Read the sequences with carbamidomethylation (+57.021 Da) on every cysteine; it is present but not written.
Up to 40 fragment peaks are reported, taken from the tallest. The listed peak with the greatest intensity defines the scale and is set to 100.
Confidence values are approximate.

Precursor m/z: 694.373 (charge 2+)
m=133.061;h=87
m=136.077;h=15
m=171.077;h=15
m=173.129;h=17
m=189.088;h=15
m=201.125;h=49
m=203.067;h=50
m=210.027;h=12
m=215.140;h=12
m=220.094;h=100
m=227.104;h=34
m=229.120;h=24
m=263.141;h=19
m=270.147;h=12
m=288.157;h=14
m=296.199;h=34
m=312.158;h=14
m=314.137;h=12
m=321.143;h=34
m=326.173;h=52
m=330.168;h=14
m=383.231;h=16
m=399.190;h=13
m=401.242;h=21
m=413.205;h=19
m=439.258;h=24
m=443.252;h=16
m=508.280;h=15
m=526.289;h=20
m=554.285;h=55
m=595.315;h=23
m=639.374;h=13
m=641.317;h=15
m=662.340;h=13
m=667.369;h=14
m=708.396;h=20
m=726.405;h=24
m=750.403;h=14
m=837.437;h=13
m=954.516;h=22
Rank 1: LSLSPEVLDLTSN
Match probability: 0.99
PTMs: none
Chemical formula: C60H102N14O23
Theoretical neutral mass: 1386.7242 Da
Explained intensity: 83%
Backbone bonds with an ion: 7 of 12
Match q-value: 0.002
Protein match: Laminin subunit alpha-3 (LAMA3, Q16787)
Residues: 2904-2916
Protein's organism: Homo sapiens
Residues whose order the peaks leave open: L1-S2, L3-S4, P5-V7, L8-D9
Assigned peaks: {"y1": 133.061, "int. TS-18": 171.077, "a2": 173.129, "int. TS": 189.088, "b2": 201.125, "y2-17": 203.067, "int. LT": 215.140, "y2": 220.094, "int. PE": 227.104, "int. EV": 229.120, "int. SLS-18": 270.147, "int. SLS": 288.157, "b3-18": 296.199, "int. DLT-18": 312.158, "int. SPE": 314.137, "y3": 321.143, "int. PEV": 326.173, "int. DLT": 330.168, "b4-18": 383.231, "b4": 401.242, "int. SPEV": 413.205, "int. PEVL": 439.258, "int. LDLT": 443.252, "int. PEVLD": 554.285, "y6": 662.340, "int. PEVLDL": 667.369, "b7-18": 708.396, "b7": 726.405, "b9": 954.516}

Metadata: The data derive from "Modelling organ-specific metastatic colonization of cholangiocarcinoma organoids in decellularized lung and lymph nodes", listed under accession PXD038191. Organism of origin: Homo sapiens. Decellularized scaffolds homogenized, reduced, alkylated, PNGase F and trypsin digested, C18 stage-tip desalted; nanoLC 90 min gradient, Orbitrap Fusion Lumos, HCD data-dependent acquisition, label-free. Digestion enzyme: trypsin. Mass spectrometer Orbitrap Fusion Lumos, fragmentation HCD.